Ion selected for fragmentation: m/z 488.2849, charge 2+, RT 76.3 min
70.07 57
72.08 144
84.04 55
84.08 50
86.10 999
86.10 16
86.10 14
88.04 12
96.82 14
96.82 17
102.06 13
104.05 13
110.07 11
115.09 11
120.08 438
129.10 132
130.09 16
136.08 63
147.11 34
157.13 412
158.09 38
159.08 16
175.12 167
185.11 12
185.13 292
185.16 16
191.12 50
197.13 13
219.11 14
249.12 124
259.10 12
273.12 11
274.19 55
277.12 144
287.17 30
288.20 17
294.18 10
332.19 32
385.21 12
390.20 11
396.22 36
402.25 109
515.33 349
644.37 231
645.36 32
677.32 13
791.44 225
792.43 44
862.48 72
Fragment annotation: 72.08 (immonium V) | 84.04 (immonium E-18) | 86.10 (immonium L/I) | 102.06 (immonium E) | 120.08 (immonium F) | 157.13 (a2) | 158.09 (y1-17) | 175.12 (y1) | 185.13 (b2) | 191.12 (internal AF-28) | 219.11 (internal AF) | 249.12 (internal FE-28) | 274.19 (y2) | 277.12 (internal FE) | 332.19 (b3) | 385.21 (y3-17) | 390.20 (internal FEL) | 396.22 (y6^2) | 402.25 (y3) | 515.33 (y4) | 644.37 (y5) | 791.44 (y6) | 862.48 (y7)
First choice: LAFELQVR, 99%
Modifications: none
Elemental formula: C45H74N12O12
Precursor mass error: +0.3 ppm
Intensity explained: 85%
Bonds covered: 7 of 7
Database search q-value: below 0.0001
Protein match: Carbamoyl phosphate synthase large chain (carB, P63737)
Taxon: Escherichia coli
Measured neutral mass: 974.555 Da

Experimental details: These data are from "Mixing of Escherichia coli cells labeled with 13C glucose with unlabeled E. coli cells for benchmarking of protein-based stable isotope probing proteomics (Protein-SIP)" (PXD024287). The sample material stems from Escherichia coli. Experimental condition: strain: K-12; material: cell pellet; medium: M9 minimal medium with glucose. Protease used: trypsin. The instrument in this experiment was Q Exactive Plus; ions were fragmented by HCD.